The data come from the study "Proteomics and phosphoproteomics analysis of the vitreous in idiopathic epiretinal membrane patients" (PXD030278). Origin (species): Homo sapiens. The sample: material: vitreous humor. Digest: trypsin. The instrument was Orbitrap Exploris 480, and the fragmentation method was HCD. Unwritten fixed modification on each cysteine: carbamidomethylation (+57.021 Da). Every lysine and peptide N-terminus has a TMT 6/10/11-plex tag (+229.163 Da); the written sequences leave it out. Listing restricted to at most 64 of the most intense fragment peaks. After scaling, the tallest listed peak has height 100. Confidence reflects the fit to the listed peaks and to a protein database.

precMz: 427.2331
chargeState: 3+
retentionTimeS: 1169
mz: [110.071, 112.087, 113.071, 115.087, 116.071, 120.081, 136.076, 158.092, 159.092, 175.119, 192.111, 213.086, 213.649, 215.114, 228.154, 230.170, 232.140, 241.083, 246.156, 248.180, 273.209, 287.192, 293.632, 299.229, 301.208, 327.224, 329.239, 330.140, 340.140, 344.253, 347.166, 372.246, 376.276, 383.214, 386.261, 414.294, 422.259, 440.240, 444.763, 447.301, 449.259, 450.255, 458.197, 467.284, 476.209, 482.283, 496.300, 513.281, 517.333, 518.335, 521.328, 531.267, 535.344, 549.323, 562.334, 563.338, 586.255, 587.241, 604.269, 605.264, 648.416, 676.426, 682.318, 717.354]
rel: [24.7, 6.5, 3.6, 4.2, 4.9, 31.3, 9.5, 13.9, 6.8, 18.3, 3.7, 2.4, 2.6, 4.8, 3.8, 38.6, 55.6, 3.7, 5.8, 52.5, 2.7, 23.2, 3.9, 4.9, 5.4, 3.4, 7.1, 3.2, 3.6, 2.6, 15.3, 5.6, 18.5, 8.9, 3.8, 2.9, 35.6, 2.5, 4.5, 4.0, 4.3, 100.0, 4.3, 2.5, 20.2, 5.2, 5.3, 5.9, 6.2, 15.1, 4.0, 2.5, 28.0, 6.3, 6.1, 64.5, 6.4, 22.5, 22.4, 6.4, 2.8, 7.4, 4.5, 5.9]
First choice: GYILQEDGR
Posterior probability: 0.99
Alternative assignments: none found
Mods: only the fixed ones
Molecular formula: C53[13C]4H91N14[15N]O18
Precursor error: +0.3 ppm
Intensity explained: 62%
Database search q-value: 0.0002
Protein: Fibrillin-1 (FBN1, P35555)
Species: Homo sapiens
Measured neutral mass: 1278.677 Da
Stretches of unproven order: none
Peak labels:
- Imm-R-NH3, 112.09
- Imm-Y, 136.08
- y1-NH3, 158.09
- y1, 175.12
- y2-NH3, 215.11
- intact tag, 230.17
- y2, 232.14
- b1, 287.19
- y5-H2O^2+, 293.63
- y3-NH3, 330.14
- y3, 347.17
- a2, 422.26
- b2, 450.26
- y4-H2O, 458.20
- y4, 476.21
- a3, 535.34
- b3, 563.34
- y5-H2O, 586.26
- y5-NH3, 587.24
- y5, 604.27
- b4, 676.43
- y6, 717.35